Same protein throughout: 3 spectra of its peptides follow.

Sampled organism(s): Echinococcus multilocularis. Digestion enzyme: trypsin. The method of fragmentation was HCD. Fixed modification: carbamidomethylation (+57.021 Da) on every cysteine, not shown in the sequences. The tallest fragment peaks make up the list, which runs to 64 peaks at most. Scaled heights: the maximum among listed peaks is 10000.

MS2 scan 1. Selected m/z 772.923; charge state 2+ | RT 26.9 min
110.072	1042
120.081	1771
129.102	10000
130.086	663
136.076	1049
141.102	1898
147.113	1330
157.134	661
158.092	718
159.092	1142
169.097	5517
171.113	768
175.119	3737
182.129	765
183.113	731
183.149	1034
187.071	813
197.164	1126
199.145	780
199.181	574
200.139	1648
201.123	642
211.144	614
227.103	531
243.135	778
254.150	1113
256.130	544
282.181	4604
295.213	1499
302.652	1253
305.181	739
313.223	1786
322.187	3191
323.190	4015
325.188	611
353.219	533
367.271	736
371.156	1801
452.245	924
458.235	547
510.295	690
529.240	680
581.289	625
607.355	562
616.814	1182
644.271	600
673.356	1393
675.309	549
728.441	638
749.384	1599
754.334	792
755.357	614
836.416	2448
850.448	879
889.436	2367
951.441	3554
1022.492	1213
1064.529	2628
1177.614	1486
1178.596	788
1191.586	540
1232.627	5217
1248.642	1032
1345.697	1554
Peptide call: AKPALIDSPAEFSAK (99%)
Fragment ions: 120.081 = imm. F, 129.102 = y1-H2O, 130.086 = y1-NH3, 147.113 = y1, 182.129 = b2-H2O, 183.113 = b2-NH3, 200.139 = b2, 201.123 = y2-NH3, 256.130 = internal SPA, 282.181 = internal PAL, 305.181 = y3, 371.156 = internal DSPA, 452.245 = y4, 510.295 = internal PALID, 581.289 = y5, 673.356 = y13^2, 749.384 = y7, 836.416 = y8, 951.441 = y9, 1064.529 = y10, 1177.614 = y11, 1248.642 = y12, 1345.697 = y13

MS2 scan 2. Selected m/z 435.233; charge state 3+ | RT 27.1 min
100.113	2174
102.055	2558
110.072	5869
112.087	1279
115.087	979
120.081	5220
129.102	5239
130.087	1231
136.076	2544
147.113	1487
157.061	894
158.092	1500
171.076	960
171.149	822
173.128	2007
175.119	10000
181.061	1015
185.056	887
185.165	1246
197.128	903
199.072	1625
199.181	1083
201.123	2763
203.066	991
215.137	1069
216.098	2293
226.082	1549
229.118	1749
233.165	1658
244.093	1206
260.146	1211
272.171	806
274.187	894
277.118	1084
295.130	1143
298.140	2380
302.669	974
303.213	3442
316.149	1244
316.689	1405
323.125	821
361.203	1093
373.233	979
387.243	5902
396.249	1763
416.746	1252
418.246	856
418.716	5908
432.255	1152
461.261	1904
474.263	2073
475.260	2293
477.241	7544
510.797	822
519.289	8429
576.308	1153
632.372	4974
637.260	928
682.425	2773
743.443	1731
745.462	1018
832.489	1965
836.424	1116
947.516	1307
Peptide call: NEIDSLISEKR (99%)
Fragment ions: 102.055 = imm. E, 112.087 = imm. R-NH3, 158.092 = y1-NH3, 175.119 = y1, 216.098 = a2, 226.082 = b2-H2O, 244.093 = b2, 260.146 = y4^2, 298.140 = internal IDS-H2O, 303.213 = y2, 316.149 = internal IDS, 316.689 = y5^2, 373.233 = y6^2, 416.746 = y7^2, 432.255 = y3, 474.263 = y8^2, 519.289 = y4, 632.372 = y5, 745.462 = y6, 832.489 = y7, 947.516 = y8

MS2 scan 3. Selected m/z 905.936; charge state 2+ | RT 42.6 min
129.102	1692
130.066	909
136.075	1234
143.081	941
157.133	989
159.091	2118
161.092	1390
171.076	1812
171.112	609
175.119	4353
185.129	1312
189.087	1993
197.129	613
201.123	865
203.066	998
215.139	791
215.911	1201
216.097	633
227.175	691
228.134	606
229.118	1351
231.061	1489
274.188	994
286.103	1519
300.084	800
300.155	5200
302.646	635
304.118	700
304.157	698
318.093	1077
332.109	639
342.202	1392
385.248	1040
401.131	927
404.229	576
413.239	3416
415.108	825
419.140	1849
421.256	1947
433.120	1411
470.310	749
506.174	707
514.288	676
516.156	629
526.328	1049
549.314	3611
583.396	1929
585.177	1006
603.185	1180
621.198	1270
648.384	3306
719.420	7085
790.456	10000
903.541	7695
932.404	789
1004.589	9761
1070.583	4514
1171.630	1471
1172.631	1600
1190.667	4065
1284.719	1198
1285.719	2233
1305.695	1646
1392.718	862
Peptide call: STDDSDWTLAAVQFVR (99%)
Fragment ions: 143.081 = internal AA, 157.133 = internal LA-CO, 159.091 = imm. W, 161.092 = a2, 171.076 = b2-H2O, 171.112 = internal AV, 175.119 = y1, 185.129 = internal LA, 189.087 = b2, 197.129 = internal TL-H2O, 203.066 = internal DS, 215.139 = internal TL, 228.134 = internal VQ, 231.061 = internal DD, 274.188 = y2, 286.103 = b3-H2O, 300.084 = internal DDS-H2O, 318.093 = internal DDS, 332.109 = internal TDD, 401.131 = b4-H2O, 404.229 = y3-NH3, 419.140 = b4, 421.256 = y3, 433.120 = internal DDSD, 506.174 = b5, 549.314 = y4, 603.185 = b6-H2O, 621.198 = b6, 648.384 = y5, 719.420 = y6, 790.456 = y7, 903.541 = y8, 1004.589 = y9, 1190.667 = y10, 1305.695 = y11, 1392.718 = y12

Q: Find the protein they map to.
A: Serine:threonine protein kinase N2 (EmuJ_000109100, A0A087VYQ8).

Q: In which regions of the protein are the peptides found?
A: AKPALIDSPAEFSAK (348-362), STDDSDWTLAAVQFVR (442-457), NEIDSLISEKR (816-826).

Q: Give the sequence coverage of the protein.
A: They account for 42 of the protein's 1104 residues (4%).